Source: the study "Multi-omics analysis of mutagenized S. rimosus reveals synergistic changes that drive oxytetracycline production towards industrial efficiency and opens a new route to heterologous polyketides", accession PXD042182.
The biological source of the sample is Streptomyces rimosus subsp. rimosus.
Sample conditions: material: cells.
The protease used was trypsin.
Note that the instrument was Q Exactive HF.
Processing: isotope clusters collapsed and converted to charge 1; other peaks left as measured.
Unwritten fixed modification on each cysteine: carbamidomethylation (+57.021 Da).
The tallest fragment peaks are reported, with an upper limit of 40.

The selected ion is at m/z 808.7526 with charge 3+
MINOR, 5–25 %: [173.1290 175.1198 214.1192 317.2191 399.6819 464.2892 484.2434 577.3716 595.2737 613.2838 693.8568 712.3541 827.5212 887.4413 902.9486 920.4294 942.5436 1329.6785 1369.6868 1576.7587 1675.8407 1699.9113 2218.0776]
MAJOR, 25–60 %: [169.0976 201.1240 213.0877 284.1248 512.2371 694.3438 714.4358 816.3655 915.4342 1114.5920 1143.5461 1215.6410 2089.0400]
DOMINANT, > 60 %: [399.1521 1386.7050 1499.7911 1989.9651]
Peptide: AAAPDADITVIGNTGDDIHLFGLK
Match confidence: 99%
Competing matches: n/a
Explained intensity: 67%
Backbone bonds with an ion: 13 of 23
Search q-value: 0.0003
Taxon: Streptomyces rimosus
Precursor neutral mass: 2423.236 Da
Order taken from the database: P4-I8, T9-V10, G15-D16, G22-K24
Ions assigned: y3 317.2191 | y4 464.2892 | y5 577.3716 | y6 714.4358 | y7 827.5212 | y8 942.5436 | y10 1114.5920 | y11 1215.6410 | y12 1329.6785 | y13 1386.7050 | y13^2 693.8568 | y14 1499.7911 | y16 1699.9113 | b3 214.1192 | y13-NH3 1369.6868 | b19-H2O^2 915.4342 | internal AP 169.0976 | internal TV-CO 173.1290 | internal TV 201.1240 | internal PD 213.0877 | internal APD 284.1248 | internal PDAD 399.1521 | internal PDADI 512.2371 | internal PDADIT 613.2838